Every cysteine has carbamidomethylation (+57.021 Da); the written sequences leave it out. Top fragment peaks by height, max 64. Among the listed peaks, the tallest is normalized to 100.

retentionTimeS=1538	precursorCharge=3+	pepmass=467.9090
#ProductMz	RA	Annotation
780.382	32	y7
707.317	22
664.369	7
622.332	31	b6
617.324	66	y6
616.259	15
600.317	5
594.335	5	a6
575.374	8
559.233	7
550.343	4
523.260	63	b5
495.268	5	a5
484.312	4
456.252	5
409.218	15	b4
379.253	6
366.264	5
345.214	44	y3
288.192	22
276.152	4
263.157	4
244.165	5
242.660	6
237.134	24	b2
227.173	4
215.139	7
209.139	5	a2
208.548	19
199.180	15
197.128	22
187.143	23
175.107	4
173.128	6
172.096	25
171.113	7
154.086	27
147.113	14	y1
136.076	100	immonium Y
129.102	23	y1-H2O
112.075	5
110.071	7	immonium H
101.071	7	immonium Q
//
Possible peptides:
1. HVTANVYGSQPTK, 99%
Modifications: none
Calculated monoisotopic mass: 1400.7048 Da
Error: +0.2 ppm
Matched intensity: 60%
From protein: YncI copper-binding domain-containing protein (RAM_00475, A0A9R0NQ68)
Location: 30-42

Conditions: Origin (species): Amycolatopsis mediterranei S699. Proteome profiling compares wild type Amycolatopsis mediterranei S699 with the mutant DCO#34, which produces 24-desmethylrifamycin B, at 42 h and 96 h of growth to study how rifamycin and its analog are made. A strain that does not produce the analog serves as negative control. Experimental condition: material: cells. Proteins were digested with trypsin. Acquisition was done on Q Exactive.